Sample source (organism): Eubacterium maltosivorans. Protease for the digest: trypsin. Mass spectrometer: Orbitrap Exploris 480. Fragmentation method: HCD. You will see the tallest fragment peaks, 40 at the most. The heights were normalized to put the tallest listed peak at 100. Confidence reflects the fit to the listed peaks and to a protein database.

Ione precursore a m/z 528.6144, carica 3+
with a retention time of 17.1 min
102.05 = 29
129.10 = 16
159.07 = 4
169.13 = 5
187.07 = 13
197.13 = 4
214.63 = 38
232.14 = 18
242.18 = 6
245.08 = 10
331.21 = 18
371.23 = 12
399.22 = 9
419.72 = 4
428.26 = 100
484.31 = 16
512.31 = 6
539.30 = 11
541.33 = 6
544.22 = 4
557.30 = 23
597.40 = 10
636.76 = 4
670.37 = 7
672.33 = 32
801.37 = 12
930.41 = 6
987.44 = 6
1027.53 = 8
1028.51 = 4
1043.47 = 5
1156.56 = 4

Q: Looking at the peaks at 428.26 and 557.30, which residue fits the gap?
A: Taking the difference yields 129.04, in agreement with glutamate (E), residue mass 129.04.

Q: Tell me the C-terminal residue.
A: The residue is arginine (R).

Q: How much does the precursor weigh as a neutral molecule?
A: A neutral mass of 1582.821 Da follows from (m/z − 1.00728) × 3.

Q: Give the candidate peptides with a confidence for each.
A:
#1 LKEILGEEDEPVGR [firm, 99%]

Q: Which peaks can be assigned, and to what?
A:
- 232.14: y2 +GR
- 331.21: y3 +V
- 428.26: y4 +P
- 214.63: y4++
- 557.30: y5 +E
- 672.33: y6 +D
- 801.37: y7 +E
- 930.41: y8 +E
- 987.44: y9 +G
- 242.18: b2 +LK
- 371.23: b3 +E
- 484.31: b4 +I
- 597.40: b5 +L
- 1027.53: b9
- 1156.56: b10 +E
- 539.30: y5-H2O
- 159.07: int. GE-CO
- 169.13: int. PV-CO
- 187.07: int. GE
- 197.13: int. PV
- 245.08: int. ED
- 102.05: imm(E)